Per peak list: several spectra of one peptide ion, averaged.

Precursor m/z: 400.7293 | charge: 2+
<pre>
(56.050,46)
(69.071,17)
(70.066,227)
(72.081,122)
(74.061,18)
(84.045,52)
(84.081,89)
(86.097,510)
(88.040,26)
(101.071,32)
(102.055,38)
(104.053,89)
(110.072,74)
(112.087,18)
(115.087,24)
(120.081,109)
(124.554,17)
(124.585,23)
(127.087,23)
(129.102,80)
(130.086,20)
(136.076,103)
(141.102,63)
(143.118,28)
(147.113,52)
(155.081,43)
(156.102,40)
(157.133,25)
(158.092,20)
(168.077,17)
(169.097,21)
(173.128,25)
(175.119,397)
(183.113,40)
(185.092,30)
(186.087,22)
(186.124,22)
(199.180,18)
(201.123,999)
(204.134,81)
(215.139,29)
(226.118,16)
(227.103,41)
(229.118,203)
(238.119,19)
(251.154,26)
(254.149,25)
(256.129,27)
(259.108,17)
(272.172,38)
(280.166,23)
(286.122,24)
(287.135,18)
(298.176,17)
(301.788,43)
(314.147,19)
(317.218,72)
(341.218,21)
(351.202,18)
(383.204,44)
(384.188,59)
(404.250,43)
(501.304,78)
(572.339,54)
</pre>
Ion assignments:
147.113	y1 +K
204.134	y2 +G
317.218	y3 +L
404.250	y4 +S
501.304	y5 +P
251.154	y5²⁺
572.339	y6 +A
229.118	b2 +DI
129.102	y1-H2O
130.086	y1-NH3
186.124	y2-H2O
88.040	a1
201.123	a2
141.102	int AP-CO
169.097	int AP
185.092	int PS
238.119	int APS-H2O
256.129	int APS
280.166	int PSL-H2O
298.176	int PSL
70.066	Imm-P
84.081	Imm-K-NH3
86.097	Imm-L/I
Rank 1: DIAPSLGK (near certain, 99%)
Protein: Probable cyclic di-GMP phosphodiesterase PdeA (pdeA, P23842) | Location: 203-210

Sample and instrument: Organism(s): Escherichia coli. Fragmented by HCD.